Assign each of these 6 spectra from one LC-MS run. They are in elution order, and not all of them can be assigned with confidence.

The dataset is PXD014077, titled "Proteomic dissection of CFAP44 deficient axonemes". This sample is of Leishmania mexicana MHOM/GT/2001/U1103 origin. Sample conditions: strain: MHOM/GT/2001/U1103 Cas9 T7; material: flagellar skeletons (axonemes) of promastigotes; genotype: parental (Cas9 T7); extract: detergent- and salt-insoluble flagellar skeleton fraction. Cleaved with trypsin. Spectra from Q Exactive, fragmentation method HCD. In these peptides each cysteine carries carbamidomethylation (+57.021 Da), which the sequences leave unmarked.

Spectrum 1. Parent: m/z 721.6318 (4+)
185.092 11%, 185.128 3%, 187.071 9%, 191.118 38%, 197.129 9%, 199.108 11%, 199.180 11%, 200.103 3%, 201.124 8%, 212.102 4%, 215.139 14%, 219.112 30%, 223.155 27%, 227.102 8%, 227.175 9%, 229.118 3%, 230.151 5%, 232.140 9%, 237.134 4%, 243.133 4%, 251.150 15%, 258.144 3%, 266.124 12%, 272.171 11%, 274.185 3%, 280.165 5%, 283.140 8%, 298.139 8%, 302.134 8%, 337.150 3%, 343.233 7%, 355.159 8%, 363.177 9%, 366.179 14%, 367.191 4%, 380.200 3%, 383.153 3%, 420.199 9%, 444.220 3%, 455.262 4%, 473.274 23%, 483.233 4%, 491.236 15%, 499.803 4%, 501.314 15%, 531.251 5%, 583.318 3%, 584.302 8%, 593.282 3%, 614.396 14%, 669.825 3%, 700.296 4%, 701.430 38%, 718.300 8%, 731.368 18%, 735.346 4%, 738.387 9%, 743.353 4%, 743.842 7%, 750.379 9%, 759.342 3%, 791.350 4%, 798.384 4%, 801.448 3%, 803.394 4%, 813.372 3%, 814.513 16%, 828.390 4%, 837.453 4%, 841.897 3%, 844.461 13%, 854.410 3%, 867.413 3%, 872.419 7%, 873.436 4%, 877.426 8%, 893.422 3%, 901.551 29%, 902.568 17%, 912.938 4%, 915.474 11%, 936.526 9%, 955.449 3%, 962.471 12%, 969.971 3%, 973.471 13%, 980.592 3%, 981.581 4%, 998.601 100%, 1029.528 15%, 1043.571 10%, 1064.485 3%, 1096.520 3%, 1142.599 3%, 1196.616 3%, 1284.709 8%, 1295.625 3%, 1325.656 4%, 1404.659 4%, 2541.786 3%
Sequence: APGHQPFHTPNATELGEVPSLSLTKPR as its M+2 isotope
Probability correct: 75%
Other candidates: APGHQPFHTPN[+0.9840]ATELGEVPSLSLTKPR as its M+1 isotope (prob. 25%)
Either deamidation, or the instrument picked a heavier isotope.
Identified fragments under the best match:
* 272.171 = y2+
* 501.314 = y4+
* 614.396 = y5+
* 701.430 = y6+
* 814.513 = y7+
* 901.551 = y8+
* 998.601 = y9+
* 499.803 = y9++
* 363.177 = b4+
* 491.236 = b5+
* 735.346 = b7+
* 872.419 = b8+
* 973.471 = b9+
* 743.353 = b14++
* 828.390 = b16++
* 980.592 = y9-H2O+
* 981.581 = y9-NH3+
* 854.410 = b8-H2O+
* 955.449 = b9-H2O+
* 669.825 = b13-H2O++
* 283.140 = int PNA
* 302.134 = int ATE
* 343.233 = int LTK
* 420.199 = int PGHQ
* 483.233 = int PFHT

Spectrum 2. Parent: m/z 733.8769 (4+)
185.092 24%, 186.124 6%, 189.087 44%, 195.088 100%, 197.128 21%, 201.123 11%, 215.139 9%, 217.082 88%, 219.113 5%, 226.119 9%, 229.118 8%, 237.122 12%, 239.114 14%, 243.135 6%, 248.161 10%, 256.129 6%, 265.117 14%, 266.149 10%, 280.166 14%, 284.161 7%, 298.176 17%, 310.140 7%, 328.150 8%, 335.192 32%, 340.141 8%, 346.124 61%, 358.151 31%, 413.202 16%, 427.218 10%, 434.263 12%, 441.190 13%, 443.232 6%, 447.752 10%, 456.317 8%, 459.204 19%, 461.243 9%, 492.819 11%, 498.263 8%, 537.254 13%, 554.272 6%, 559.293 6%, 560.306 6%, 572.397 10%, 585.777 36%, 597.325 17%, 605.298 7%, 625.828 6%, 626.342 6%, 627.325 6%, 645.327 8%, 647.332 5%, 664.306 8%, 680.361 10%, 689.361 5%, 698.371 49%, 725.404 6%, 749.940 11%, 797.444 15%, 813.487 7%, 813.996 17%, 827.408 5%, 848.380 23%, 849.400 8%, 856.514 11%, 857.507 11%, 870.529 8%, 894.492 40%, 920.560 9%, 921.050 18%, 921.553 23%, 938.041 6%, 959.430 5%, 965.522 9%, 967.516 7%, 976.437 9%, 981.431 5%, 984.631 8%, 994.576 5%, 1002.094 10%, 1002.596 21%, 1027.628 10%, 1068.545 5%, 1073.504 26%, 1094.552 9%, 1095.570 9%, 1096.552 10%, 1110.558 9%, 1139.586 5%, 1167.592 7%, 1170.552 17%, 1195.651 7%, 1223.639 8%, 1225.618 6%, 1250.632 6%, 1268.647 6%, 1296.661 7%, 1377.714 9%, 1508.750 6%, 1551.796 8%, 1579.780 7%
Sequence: SEELPSVEAENQVRLPGMAPVTYVSTK as its M+1 isotope
Probability correct: 98%
Modified residues: none
Identified fragments:
* 248.161 = y2+
* 335.192 = y3+
* 434.263 = y4+
* 597.325 = y5+
* 698.371 = y6+
* 797.444 = y7+
* 894.492 = y8+
* 447.752 = y8++
* 965.522 = y9+
* 1096.552 = y10+
* 1250.632 = y12+
* 625.828 = y12++
* 1095.570 = y20++
* 217.082 = b2+
* 346.124 = b3+
* 459.204 = b4+
* 680.361 = y6-H2O+
* 441.190 = b4-H2O+
* 189.087 = a2+
* 266.149 = int PSV-H2O
* 280.166 = int LPS-H2O
* 284.161 = int PSV
* 298.176 = int LPS
* 413.202 = int PSVE
* 427.218 = int ELPS
* 560.306 = int PVTYV

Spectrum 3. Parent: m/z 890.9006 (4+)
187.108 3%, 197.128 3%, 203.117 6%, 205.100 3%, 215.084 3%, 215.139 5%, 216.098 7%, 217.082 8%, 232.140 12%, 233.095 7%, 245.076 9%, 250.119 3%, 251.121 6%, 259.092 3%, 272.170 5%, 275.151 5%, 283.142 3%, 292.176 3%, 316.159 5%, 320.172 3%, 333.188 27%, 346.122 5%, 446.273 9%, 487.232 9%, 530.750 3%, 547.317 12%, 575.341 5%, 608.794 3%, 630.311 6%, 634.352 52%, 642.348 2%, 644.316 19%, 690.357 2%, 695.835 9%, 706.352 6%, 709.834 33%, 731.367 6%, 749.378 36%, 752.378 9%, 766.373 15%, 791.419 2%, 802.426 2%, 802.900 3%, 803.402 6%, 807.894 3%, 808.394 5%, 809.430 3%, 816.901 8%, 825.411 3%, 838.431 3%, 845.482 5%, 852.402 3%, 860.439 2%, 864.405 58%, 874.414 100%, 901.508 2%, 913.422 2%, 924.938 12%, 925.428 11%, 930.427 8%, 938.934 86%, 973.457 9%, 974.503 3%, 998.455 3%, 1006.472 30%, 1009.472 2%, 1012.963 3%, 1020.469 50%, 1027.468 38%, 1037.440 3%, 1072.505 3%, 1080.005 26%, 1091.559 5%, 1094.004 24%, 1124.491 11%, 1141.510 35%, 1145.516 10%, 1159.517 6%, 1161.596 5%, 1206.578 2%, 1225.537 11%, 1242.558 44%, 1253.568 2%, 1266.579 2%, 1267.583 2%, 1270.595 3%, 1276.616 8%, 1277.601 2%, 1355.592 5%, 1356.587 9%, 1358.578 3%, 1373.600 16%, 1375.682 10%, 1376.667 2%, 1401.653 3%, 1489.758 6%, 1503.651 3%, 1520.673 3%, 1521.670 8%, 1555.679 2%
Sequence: RYPNGNRDSVGAMLTDEYFMTNYDDSTITGR as its M+1 isotope
Probability correct: 99%
Modified residues: none
Identified fragments:
* 232.140 = y2+
* 333.188 = y3+
* 446.273 = y4+
* 547.317 = y5+
* 634.352 = y6+
* 749.378 = y7+
* 864.405 = y8+
* 1027.468 = y9+
* 1141.510 = y10+
* 1242.558 = y11+
* 1373.600 = y12+
* 1520.673 = y13+
* 320.172 = b2+
* 973.457 = b8+
* 487.232 = b8++
* 530.750 = b9++
* 608.794 = b11++
* 644.316 = b12++
* 709.834 = b13++
* 766.373 = b14++
* 816.901 = b15++
* 874.414 = b16++
* 938.934 = b17++
* 1020.469 = b18++
* 1094.004 = b19++
* 1159.517 = b20++
* 316.159 = y3-NH3+
* 731.367 = y7-H2O+
* 1124.491 = y10-NH3+
* 1225.537 = y11-NH3+
* 1355.592 = y12-H2O+
* 1503.651 = y13-NH3+
* 1270.595 = b12-NH3+
* 807.894 = b15-H2O++
* 930.427 = b17-NH3++
* 292.176 = a2+
* 187.108 = int SV
* 197.128 = int LT-H2O
* 205.100 = int MT-CO
* 215.084 = int MT-H2O
* 215.139 = int LT
* 216.098 = int TN
* 217.082 = int TD
* 233.095 = int MT
* 245.076 = int DE
* 346.122 = int TDE
* 808.394 = b15-H2O++ M+1
* 1356.587 = y12-H2O+ M+1
* 1521.670 = y13+ M+1

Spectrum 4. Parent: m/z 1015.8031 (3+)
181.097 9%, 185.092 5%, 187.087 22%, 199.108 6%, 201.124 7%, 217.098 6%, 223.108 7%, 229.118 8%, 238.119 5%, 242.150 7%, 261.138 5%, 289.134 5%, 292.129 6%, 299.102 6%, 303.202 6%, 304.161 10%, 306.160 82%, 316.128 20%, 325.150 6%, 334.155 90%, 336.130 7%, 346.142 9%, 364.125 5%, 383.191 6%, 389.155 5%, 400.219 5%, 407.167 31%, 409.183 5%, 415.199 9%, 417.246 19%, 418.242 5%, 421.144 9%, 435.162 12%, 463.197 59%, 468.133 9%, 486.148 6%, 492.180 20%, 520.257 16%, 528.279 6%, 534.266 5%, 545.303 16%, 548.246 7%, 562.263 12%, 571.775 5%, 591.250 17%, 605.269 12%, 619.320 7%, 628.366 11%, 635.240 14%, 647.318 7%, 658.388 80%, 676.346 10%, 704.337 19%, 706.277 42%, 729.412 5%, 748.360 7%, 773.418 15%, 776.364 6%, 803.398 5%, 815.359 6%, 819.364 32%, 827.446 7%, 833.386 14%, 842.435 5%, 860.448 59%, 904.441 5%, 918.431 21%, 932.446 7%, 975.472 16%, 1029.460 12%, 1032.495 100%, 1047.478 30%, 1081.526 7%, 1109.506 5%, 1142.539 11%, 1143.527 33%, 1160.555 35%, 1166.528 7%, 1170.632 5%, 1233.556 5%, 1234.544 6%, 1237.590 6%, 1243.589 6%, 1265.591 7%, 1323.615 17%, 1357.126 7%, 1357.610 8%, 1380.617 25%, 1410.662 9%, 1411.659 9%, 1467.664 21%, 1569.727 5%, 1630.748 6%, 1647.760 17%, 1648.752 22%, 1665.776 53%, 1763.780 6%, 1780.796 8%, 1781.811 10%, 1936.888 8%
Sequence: FWEVIAD[-18.0106]EHGVDPTGSYQGDSDLQLER
Probability correct: 65%
Other candidates: FWEVIADE[-18.0106]HGVDPTGSYQGDSDLQLER (prob. 20%)
The site of the modification is ambiguous.
Identified fragments under the best match:
* 304.161 = y2+
* 417.246 = y3+
* 545.303 = y4+
* 658.388 = y5+
* 773.418 = y6+
* 860.448 = y7+
* 975.472 = y8+
* 1032.495 = y9+
* 1160.555 = y10+
* 1323.615 = y11+
* 1410.662 = y12+
* 1467.664 = y13+
* 1665.776 = y15+
* 833.386 = y15++
* 1780.796 = y16+
* 1936.888 = y18+
* 334.155 = b2+
* 463.197 = b3+
* 562.263 = b4+
* 1109.506 = b9+
* 1166.528 = b10+
* 1265.591 = b11+
* 1380.617 = b12+
* 400.219 = y3-NH3+
* 528.279 = y4-NH3+
* 842.435 = y7-H2O+
* 1142.539 = y10-H2O+
* 1143.527 = y10-NH3+
* 571.775 = y10-H2O++
* 1647.760 = y15-H2O+
* 1648.752 = y15-NH3+
* 1763.780 = y16-NH3+
* 1233.556 = y23-H2O++
* 306.160 = a2+
* 534.266 = a4+
* 181.097 = int PT-H2O
* 199.108 = int PT
* 201.124 = int EV-CO
* 229.118 = int EV
* 242.150 = int LQ
* 292.129 = int YQ
* 316.128 = int WE
* 364.125 = int D[-18.0106]EH
* 409.183 = int HGVD
* 415.199 = int WEV
* 421.144 = int D[-18.0106]EHG
* 435.162 = int AD[-18.0106]EH
* 1411.659 = y12+ M+1
* 1781.811 = y16+ M+1

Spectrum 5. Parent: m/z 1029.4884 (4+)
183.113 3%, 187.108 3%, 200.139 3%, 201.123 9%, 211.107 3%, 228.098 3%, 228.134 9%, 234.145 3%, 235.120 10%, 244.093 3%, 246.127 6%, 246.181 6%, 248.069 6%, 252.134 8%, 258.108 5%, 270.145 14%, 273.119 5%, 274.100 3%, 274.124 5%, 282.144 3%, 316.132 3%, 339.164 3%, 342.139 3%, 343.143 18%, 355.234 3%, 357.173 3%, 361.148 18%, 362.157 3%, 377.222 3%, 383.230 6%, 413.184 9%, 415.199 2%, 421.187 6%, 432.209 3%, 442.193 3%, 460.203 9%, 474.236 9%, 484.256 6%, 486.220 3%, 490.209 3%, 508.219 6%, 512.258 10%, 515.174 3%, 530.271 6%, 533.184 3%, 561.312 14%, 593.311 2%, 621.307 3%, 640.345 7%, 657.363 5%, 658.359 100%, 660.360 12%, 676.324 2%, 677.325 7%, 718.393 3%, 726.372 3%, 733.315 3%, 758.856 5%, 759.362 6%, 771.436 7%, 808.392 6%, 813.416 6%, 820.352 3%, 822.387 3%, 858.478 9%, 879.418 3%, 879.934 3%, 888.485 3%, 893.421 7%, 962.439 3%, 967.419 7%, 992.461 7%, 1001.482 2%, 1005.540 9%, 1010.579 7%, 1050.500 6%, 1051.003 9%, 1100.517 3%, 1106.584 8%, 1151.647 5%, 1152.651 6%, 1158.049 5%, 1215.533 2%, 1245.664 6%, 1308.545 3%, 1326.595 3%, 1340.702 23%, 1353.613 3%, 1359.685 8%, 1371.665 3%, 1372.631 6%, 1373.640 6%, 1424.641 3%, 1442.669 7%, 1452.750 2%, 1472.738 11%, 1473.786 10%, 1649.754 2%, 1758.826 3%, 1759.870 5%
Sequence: LSCLFSGGASTTGNSISSADVVQDSSDQPHTFSLPPSMVK as its M+3 isotope
Probability correct: 45%
Other candidates: LSCLFSGGASTTGNSISSADVVQDSSDQ[+0.9840]PHTFSLPPSMVK as its M+2 isotope (prob. 25%); LSCLFSGGASTTGNSISSADVVQ[+0.9840]DSSDQPHTFSLPPSMVK as its M+2 isotope (prob. 15%)
Either deamidation, or the instrument picked a heavier isotope.
Identified fragments under the best match:
* 246.181 = y2+
* 377.222 = y3+
* 561.312 = y5+
* 658.359 = y6+
* 771.436 = y7+
* 858.478 = y8+
* 1005.540 = y9+
* 1106.584 = y10+
* 1340.702 = y12+
* 879.418 = y16++
* 1050.500 = y19++
* 201.123 = b2+
* 361.148 = b3+
* 474.236 = b4+
* 621.307 = b5+
* 822.387 = b8+
* 893.421 = b9+
* 1353.613 = b14+
* 640.345 = y6-H2O+
* 726.372 = y13-NH3++
* 992.461 = y18-NH3++
* 1371.665 = y26-NH3++
* 183.113 = b2-H2O+
* 343.143 = b3-H2O+
* 962.439 = b10-H2O+
* 593.311 = a5+
* 200.139 = int VQ-CO
* 228.134 = int VQ
* 235.120 = int PH
* 244.093 = int QD
* 246.127 = int CL-CO
* 248.069 = int SC
* 273.119 = int TGN
* 274.124 = int CL
* 282.144 = int PPS
* 316.132 = int PSM
* 413.184 = int PPSM
* 415.199 = int PSMV
* 421.187 = int CLF
* 508.219 = int SCLF
* 1051.003 = y19++ M+1

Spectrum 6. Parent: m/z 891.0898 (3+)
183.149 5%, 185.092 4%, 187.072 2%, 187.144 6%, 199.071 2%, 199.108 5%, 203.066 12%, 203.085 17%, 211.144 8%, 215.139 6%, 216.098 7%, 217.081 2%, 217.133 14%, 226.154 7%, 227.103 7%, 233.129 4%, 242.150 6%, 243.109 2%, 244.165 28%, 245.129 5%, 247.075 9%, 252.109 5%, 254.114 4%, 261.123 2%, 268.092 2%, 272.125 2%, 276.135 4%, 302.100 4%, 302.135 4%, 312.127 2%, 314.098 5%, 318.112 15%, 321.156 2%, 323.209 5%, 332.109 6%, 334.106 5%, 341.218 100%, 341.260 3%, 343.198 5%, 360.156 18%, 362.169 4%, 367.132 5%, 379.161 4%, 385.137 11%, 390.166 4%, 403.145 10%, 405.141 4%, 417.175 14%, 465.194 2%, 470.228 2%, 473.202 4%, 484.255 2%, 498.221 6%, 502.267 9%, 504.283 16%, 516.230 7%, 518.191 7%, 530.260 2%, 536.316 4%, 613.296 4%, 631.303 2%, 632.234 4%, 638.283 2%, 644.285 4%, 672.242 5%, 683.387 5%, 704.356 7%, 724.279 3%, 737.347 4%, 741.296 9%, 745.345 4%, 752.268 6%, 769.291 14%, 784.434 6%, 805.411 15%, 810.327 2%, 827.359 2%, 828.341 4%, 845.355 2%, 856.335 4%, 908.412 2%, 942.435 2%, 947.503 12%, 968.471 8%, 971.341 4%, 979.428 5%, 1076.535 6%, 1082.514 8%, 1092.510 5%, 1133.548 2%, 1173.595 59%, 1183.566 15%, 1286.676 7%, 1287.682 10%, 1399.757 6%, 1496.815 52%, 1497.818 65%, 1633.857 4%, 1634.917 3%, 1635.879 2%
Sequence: AMDSPSSMDNHPLLPEYTFVVYR as its M+2 isotope
Probability correct: 90%
Other candidates: AMDSPSSMDN[+0.9840]HPLLPEYTFVVYR as its M+1 isotope (prob. 10%)
Either deamidation, or the instrument picked a heavier isotope.
Modified residues: none
Identified fragments under the best match:
* 536.316 = y4+
* 683.387 = y5+
* 784.434 = y6+
* 947.503 = y7+
* 1076.535 = y8+
* 1173.595 = y9+
* 1286.676 = y10+
* 1399.757 = y11+
* 1496.815 = y12+
* 1633.857 = y13+
* 203.085 = b2+
* 318.112 = b3+
* 405.141 = b4+
* 321.156 = y2-NH3+
* 530.260 = y8-NH3++
* 254.114 = int SPS-H2O
* 272.125 = int SPS
* 334.106 = int MDS
* 367.132 = int DNH
* 390.166 = int PEY
* 518.191 = int PSSMD
* 632.234 = int PSSMDN
* 638.283 = int PEYTF
* 737.347 = int PEYTFV
* 1287.682 = y10+ M+1
* 1497.818 = y12+ M+1
Probably mixed in: ADDTLQNSLPFDGITNYTAEYPPK [z=3] - b2+ 187.072, y2+ 244.165, b3+ 302.100, y3+ 341.218, b4+ 403.145, y4+ 504.283, b5+ 516.230, b6+ 644.285, y6+ 704.356, y7+ 805.411, y8+ 968.471, y9+ 1082.514, y10+ 1183.566